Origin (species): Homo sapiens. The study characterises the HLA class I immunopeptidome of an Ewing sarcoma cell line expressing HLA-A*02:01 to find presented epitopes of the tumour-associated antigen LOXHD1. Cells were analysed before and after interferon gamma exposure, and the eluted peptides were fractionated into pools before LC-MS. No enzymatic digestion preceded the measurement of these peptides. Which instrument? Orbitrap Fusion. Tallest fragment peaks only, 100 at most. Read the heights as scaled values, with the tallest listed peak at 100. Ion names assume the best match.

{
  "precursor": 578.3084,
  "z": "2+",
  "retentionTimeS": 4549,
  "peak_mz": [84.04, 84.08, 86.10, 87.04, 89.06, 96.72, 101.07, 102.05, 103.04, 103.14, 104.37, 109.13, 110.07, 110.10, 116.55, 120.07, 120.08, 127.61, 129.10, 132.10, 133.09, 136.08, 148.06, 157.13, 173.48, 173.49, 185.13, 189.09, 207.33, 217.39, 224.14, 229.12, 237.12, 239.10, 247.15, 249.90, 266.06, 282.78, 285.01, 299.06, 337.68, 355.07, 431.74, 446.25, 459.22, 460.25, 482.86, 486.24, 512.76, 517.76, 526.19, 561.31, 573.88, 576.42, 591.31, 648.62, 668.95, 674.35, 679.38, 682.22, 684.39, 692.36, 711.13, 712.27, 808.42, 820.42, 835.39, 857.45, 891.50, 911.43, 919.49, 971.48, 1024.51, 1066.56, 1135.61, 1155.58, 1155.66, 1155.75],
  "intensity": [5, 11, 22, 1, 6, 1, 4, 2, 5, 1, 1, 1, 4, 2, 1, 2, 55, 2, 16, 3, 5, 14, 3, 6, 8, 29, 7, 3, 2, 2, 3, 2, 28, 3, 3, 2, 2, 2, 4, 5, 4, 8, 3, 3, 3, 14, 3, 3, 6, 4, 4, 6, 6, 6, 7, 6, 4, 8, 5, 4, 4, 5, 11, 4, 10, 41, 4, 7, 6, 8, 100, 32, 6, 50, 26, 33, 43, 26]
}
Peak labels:
y2 +FA	237.12
b5	591.31
b6 +T	692.36
b7 +Q	820.42
b8 +V	919.49
b8++	460.25
b9 +F	1066.56
b6-H2O	674.35
b6-H2O++	337.68
a8	891.50
internal LD	229.12
internal VF	247.15
imm Q-NH3	84.04
imm K-NH3	84.08
imm L/I	86.10
imm Q	101.07
imm F	120.08
Plausible peptides: {"KLDSFTQVFA": "98%"}
Molecular formula: C54H82N12O16 | Theoretical neutral mass: 1154.5972 Da | Mass error: +4.4 ppm | Share of listed intensity explained: 45% | Source protein: Transcriptional-regulating factor 1 (TRERF1, Q96PN7) | Residues: 142-151 | Order taken from the database: K1-F5